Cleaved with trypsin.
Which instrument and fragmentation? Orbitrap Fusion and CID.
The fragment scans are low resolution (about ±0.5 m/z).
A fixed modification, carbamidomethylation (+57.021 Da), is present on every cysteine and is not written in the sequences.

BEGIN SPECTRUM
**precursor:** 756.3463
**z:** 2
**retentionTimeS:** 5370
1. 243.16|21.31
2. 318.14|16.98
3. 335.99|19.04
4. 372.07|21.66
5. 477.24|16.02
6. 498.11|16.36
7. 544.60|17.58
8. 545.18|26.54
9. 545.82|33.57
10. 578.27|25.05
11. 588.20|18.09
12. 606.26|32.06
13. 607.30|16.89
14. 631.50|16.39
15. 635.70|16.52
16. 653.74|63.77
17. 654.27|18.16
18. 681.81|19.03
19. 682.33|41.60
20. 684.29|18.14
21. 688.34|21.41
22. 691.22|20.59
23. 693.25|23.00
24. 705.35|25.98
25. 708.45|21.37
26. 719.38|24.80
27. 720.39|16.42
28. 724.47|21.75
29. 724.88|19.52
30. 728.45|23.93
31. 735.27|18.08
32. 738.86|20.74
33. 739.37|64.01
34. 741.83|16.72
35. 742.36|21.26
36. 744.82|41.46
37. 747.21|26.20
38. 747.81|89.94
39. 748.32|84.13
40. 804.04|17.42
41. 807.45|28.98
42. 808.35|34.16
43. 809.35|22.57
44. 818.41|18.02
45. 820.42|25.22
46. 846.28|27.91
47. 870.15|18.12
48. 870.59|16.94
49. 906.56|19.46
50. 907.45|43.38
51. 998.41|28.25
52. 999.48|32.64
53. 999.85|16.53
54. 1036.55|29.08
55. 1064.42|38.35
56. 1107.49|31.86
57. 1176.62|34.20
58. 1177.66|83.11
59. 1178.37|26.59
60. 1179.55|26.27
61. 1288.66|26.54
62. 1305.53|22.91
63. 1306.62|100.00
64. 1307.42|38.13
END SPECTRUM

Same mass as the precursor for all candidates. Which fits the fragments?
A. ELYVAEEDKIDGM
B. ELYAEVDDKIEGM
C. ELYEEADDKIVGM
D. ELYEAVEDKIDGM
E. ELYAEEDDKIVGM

B. b and y ion matches: 7 for A, 13 for B, 6 for C, 9 for D and 9 for E.

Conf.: 99%
Fragment assignments:
243.16: b2
318.14: y3-H2O
335.99: y3
477.24: b4
578.27: a5
588.20: b5-H2O
606.26: b5
607.30: b5 isotope
705.35: b6
747.81: p-H2O++
748.32: p-NH3++
807.45: y7
820.42: b7
906.56: y8
1176.62: b10
1288.66: b11-NH3
1305.53: b11